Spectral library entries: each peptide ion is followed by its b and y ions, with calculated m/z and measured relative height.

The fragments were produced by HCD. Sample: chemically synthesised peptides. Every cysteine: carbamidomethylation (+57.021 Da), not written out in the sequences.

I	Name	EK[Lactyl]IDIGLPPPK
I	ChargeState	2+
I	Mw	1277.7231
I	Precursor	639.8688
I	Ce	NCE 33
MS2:
  147.113	112 = y1
  244.166	141 = y2
  330.166	180 = b2
  341.218	291 = y3
  438.271	999 = y4
  443.250	42 = b3
  551.355	18 = y5
  558.277	16 = b4
  608.377	118 = y6
  721.461	74 = y7
  728.383	30 = b6
  836.488	174 = y8
  841.467	9 = b7
  949.572	149 = y9
$$$$

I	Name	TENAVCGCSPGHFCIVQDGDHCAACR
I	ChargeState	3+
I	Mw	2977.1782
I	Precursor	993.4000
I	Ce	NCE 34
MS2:
  175.119	355 = y1
  231.098	785 = b2
  335.150	234 = y2
  345.140	566 = b3
  387.660	212 = y6^2
  406.187	200 = y3
  416.178	855 = b4
  477.224	209 = y4
  637.254	298 = y5
  774.313	999 = y6
  946.362	412 = y8
  1061.389	257 = y9
  1288.516	319 = y11
  1561.630	190 = y13
  1708.699	204 = y14
$$$$

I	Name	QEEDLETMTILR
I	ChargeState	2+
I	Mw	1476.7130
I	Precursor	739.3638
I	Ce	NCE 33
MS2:
  175.119	701 = y1
  258.108	183 = b2
  288.203	290 = y2
  387.151	91 = b3
  401.287	160 = y3
  502.335	311 = y4
  633.375	334 = y5
  734.423	636 = y6
  863.466	999 = y7
  976.550	584 = y8
  1091.577	537 = y9
  1220.619	635 = y10
  1349.662	119 = y11
$$$$

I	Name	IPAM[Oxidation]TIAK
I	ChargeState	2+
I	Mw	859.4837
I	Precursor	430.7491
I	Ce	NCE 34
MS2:
  147.113	214 = y1
  211.144	40 = b2
  218.150	168 = y2
  282.181	6 = b3
  331.234	54 = y3
  374.207	999 = y7^2
  429.217	9 = b4
  432.282	116 = y4
  530.264	96 = b5
  579.317	182 = y5
  643.348	5 = b6
  650.354	508 = y6
  714.385	4 = b7
  747.407	371 = y7
$$$$

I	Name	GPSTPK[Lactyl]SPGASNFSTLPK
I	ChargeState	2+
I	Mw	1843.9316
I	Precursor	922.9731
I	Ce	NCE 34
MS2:
  147.113	188 = y1
  155.081	321 = b2
  242.114	145 = b3
  244.166	891 = y2
  343.161	161 = b4
  357.250	90 = y3
  545.329	84 = y5
  559.796	57 = y11^2
  692.398	51 = y6
  751.896	259 = y14^2
  806.441	46 = y7
  893.473	97 = y8
  952.473	52 = b10
  1021.531	63 = y10
  1118.584	999 = y11
  1205.616	511 = y12
  1405.732	106 = y13
  1502.785	482 = y14
$$$$

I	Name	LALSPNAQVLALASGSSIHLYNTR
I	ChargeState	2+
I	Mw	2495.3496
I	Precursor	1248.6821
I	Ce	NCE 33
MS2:
  175.119	899 = y1
  185.128	103 = b2
  390.210	112 = y3
  553.273	267 = y4
  666.357	103 = y5
  803.416	314 = y6
  894.504	204 = b9
  1147.585	206 = y10
  1234.617	690 = y11
  1305.655	999 = y12
  1418.739	515 = y13
  1489.776	619 = y14
  1602.860	866 = y15
  1701.928	276 = y16
  1829.987	209 = y17
$$$$

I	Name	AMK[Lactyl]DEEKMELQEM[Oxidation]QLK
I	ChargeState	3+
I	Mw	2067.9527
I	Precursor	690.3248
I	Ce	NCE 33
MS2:
  147.113	909 = y1
  260.197	190 = y2
  388.255	214 = y3
  452.708	439 = b7^2
  535.291	372 = y4
  664.333	744 = y5
  792.392	999 = y6
  904.408	815 = b7
  905.389	416 = b14^2
  905.476	348 = y7
  1034.519	223 = y8
  1164.491	477 = b9
$$$$

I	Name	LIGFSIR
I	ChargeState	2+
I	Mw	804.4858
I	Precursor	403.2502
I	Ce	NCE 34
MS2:
  175.119	215 = y1
  227.175	48 = b2
  284.197	10 = b3
  288.203	47 = y2
  375.235	61 = y3
  522.303	49 = y4
  579.325	999 = y5
  692.409	193 = y6
$$$$

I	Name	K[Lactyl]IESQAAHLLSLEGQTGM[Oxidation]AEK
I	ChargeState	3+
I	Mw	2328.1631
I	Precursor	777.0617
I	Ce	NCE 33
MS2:
  147.113	461 = y1
  276.155	189 = y2
  314.207	188 = b2
  347.193	509 = y3
  443.250	298 = b3
  530.282	337 = b4
  918.479	999 = b17^2
$$$$

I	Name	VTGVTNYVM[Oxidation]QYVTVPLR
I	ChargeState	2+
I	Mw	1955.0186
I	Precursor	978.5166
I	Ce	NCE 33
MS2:
  175.119	573 = y1
  201.123	161 = b2
  258.145	230 = b3
  357.213	69 = b4
  385.256	999 = y3
  484.324	193 = y4
  585.372	333 = y5
  684.440	164 = y6
  735.367	114 = b7
  847.504	176 = y7
  878.459	198 = y15^2
  975.562	263 = y8
  1122.598	243 = y9
  1221.666	247 = y10
  1384.729	83 = y11
  1498.772	116 = y12
  1599.820	95 = y13
$$$$

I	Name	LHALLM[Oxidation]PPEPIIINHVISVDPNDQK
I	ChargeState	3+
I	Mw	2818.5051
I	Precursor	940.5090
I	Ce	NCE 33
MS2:
  147.113	99 = y1
  251.150	585 = b2
  275.171	135 = y2
  322.187	679 = b3
  390.198	66 = y3
  435.271	333 = b4
  445.252	33 = b8^2
  504.241	49 = y4
  548.355	235 = b5
  601.294	999 = y5
  683.341	38 = y12^2
  695.391	480 = b6
  716.321	112 = y6
  792.444	36 = b7
  815.389	47 = y7
  853.477	63 = b15^2
  901.494	42 = y16^2
  902.421	170 = y8
  1014.542	58 = y18^2
  1015.505	231 = y9
  1018.539	75 = b9
  1063.068	390 = y19^2
  1114.574	113 = y10
  1115.592	66 = b10
  1251.633	66 = y11
  1365.676	100 = y12
  1478.760	42 = y13
  1568.887	55 = b14
  1591.844	40 = y14
  1801.981	48 = y16
$$$$